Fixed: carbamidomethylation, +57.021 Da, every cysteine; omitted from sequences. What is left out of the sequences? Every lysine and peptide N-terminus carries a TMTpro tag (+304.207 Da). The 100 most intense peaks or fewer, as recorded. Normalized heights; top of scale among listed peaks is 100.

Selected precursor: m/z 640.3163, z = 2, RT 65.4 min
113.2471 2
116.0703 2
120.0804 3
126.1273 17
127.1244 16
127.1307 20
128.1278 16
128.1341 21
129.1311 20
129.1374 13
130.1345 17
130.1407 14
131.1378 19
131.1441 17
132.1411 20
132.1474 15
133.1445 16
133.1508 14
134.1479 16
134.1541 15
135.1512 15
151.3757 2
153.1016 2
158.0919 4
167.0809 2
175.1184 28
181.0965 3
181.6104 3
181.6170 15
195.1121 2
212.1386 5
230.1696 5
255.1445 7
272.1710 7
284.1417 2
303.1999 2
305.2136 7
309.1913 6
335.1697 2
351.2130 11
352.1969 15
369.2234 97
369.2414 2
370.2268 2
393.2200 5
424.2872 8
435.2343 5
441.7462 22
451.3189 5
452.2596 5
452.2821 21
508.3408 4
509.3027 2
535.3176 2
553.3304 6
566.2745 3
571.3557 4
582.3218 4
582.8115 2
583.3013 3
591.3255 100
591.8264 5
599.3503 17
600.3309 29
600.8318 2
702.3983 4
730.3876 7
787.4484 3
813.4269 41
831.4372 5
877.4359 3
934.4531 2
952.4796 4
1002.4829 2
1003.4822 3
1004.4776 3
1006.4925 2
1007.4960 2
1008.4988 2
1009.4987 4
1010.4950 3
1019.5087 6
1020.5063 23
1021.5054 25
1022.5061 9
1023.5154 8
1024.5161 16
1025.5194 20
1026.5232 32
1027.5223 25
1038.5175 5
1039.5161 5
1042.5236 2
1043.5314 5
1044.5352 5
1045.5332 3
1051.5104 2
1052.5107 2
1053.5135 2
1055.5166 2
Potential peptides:
* FFMT(+79.97)PPR: very high, 99%
Formula: C51[13C]7H88N11[15N]2O15PS
Monoisotopic mass: 1278.6157 Da
Intensity explained: 65%
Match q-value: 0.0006
Taxon: Homo sapiens
Precursor neutral mass: 1278.618 Da
Residues whose order the peaks leave open: none
Peak assignments:
120.0804,F immonium
126.1273,tag reporter
127.1244,tag reporter
127.1307,tag reporter
128.1278,tag reporter
128.1341,tag reporter
129.1311,tag reporter
129.1374,tag reporter
130.1345,tag reporter
130.1407,tag reporter
131.1378,tag reporter
131.1441,tag reporter
132.1411,tag reporter
132.1474,tag reporter
133.1445,tag reporter
133.1508,tag reporter
134.1479,tag reporter
134.1541,tag reporter
135.1512,tag reporter
158.0919,y1-NH3
175.1184,y1
195.1121,PP internal
255.1445,y2-NH3
272.1710,y2
305.2136,tag ion
351.2130,y3-H2O
352.1969,y3-NH3
369.2234,y3
370.2268,y3 isotope
424.2872,a1
452.2596,y4-H3PO4
452.2821,b1
571.3557,a2
583.3013,y5-H3PO4
591.3255,parent-H3PO4 2+
591.8264,parent-H3PO4 2+ isotope
599.3503,b2
702.3983,a3
730.3876,b3
813.4269,b4-H3PO4

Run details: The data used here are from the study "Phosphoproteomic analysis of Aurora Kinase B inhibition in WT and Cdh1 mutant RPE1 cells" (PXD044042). The analysed material came from Homo sapiens. Protease for the digest: trypsin. Instrument = Orbitrap Eclipse; fragmentation = HCD.